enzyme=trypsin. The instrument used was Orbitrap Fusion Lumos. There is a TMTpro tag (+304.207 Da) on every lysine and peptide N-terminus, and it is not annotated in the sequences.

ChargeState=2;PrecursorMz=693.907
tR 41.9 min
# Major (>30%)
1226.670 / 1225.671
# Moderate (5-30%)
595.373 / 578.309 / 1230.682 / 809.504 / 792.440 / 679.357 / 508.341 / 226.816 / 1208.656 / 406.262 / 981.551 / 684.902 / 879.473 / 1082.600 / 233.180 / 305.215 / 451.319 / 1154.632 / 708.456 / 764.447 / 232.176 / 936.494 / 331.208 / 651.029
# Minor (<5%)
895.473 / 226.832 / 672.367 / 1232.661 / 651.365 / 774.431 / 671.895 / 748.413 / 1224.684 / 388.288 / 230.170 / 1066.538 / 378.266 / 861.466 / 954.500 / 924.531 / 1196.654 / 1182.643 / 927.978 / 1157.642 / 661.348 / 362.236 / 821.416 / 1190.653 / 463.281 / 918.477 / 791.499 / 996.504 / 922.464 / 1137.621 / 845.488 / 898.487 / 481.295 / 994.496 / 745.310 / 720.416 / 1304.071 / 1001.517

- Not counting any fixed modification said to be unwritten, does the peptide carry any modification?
  No, none to report.

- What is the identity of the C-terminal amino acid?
  K = lysine.

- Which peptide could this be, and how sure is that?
  TGDTISGK
Assignment confidence: 99%

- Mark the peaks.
  305.215 → whole tag
378.266 → a1
406.262 → b1
451.319 → y1
463.281 → b2
508.341 → y2
578.309 → b3
595.373 → y3
651.365 → a4
661.348 → b4-H2O
679.357 → b4
684.902 → precursor-H2O^2+
708.456 → y4
764.447 → a5
774.431 → b5-H2O
791.499 → y5-H2O
792.440 → b5
809.504 → y5
861.466 → b6-H2O
879.473 → b6
918.477 → b7-H2O
924.531 → y6
936.494 → b7
981.551 → y7